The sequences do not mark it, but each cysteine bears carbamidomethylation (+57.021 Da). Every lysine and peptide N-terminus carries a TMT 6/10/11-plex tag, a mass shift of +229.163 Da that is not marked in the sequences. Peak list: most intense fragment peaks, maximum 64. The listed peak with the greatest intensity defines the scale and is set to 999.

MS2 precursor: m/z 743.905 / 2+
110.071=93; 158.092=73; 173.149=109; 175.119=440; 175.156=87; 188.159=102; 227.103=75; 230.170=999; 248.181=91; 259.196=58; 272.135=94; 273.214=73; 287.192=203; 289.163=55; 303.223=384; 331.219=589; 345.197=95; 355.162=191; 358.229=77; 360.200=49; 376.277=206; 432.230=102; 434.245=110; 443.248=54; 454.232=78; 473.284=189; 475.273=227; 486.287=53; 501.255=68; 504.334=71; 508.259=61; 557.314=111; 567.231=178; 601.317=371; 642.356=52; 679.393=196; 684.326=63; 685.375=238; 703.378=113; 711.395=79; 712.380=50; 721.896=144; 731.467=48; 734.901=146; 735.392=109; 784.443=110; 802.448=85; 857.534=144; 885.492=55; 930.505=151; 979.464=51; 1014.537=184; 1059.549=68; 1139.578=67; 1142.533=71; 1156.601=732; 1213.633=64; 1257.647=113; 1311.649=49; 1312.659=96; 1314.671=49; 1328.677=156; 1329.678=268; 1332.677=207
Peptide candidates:
1) TPEQVTEIANR (prob. 0.99)
Modified residues: only the fixed ones; Molecular formula: C60[13C]4H108N17[15N]O22; Theoretical neutral mass: 1485.7990 Da; Matched intensity: 56%; Cleavages seen: 10 of 10; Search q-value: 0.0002; Taxon: Mus musculus; Observed mass: 1485.795 Da
Matched peaks: y1 175.119, y2 289.163, y3 360.200, y4 473.284, y6 703.378, y7 802.448, y8 930.505, y9 1059.549, y10 1156.601, b1 331.219, b3 557.314, b4 685.375, b5 784.443, b6 885.492, b7 1014.537, y1-17 158.092, y2-17 272.135, y10-17 1139.578, a1 303.223, precursor-18(2+) 734.901, precursor-17(2+) 735.392, internal PE 227.103, internal PEQ 355.162, internal PEQV 454.232, internal PEQVTE 684.326, cleaved tag 230.170

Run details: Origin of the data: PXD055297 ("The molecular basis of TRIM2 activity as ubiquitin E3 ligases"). Species in the dataset: Homo sapiens and Mus musculus. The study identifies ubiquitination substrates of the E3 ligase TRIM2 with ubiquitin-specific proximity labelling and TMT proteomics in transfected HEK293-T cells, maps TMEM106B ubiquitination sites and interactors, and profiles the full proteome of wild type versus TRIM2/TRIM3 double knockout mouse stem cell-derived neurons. Lysis, reduction/alkylation, SP3 trypsin digestion, TMT isobaric labelling, pooling, offline high pH reversed-phase fractionation; nanoLC C18 with DDA on Orbitrap Fusion Lumos, positive mode. Conditions of this sample: method: TMT isobaric labelling, high pH reversed-phase fractionation, nanoLC-MS/MS DDA; fraction: fraction 7. For digestion, trypsin was used. Note that fragmentation was by HCD.